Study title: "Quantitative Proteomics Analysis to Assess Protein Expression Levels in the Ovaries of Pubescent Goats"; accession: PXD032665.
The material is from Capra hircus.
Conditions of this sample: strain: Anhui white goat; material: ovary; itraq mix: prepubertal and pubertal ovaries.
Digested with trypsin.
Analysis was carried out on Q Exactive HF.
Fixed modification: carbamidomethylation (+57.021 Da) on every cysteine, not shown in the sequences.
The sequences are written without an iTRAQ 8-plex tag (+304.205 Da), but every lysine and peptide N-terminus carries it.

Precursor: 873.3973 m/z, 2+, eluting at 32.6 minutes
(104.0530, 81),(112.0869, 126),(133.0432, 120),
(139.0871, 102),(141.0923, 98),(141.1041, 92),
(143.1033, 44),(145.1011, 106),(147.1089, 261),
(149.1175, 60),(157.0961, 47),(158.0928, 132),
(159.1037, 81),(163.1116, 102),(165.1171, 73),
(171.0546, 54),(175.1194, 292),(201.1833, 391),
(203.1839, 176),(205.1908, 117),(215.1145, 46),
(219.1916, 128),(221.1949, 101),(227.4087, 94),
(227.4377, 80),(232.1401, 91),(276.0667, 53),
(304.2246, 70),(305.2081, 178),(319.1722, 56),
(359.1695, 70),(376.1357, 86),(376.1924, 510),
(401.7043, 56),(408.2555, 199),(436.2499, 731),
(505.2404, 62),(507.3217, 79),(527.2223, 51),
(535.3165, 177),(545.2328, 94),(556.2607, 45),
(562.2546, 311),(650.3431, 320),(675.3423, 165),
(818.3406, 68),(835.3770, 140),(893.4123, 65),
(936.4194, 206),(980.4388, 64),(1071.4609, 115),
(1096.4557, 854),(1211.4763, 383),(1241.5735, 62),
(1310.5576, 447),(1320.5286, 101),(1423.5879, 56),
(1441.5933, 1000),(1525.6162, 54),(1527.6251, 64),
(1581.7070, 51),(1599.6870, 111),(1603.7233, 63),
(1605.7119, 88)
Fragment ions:
- y1+ +R, 175.1194
- y2+ +G, 232.1401
- y3+ +S, 319.1722
- y4+ +G, 376.1924
- y5+ +E, 505.2404
- y6+ +G, 562.2546
- y7+ +L, 675.3423
- y8+ +C, 835.3770
- y9+ +T, 936.4194
- y10+ +C, 1096.4557
- y11+ +D, 1211.4763
- y12+ +V, 1310.5576
- b1+ +M, 436.2499
- b2+ +V, 535.3165
- b3+ +D, 650.3431
- b6+ +CTC, 1071.4609
- b8+ +LG, 1241.5735
- y1-NH3+, 158.0928
- y2-NH3+, 215.1145
- y4-NH3+, 359.1695
- y6-NH3+, 545.2328
- y8-NH3+, 818.3406
- b5-H2O+, 893.4123
- a1+, 408.2555
- a2+, 507.3217
- int DC, 276.0667
- imm M, 104.0530
- imm R-NH3, 112.0869
- imm C(cam), 133.0432
Proposed peptide: MVDCTCLGEGSGR [99%]
PTMs: only the fixed ones
Chemical formula: C61[13C]7H116N21[15N]O25S3
Bonds covered: 12 of 12
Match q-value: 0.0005
Organism: Capra hircus
Residues the ladder does not order: none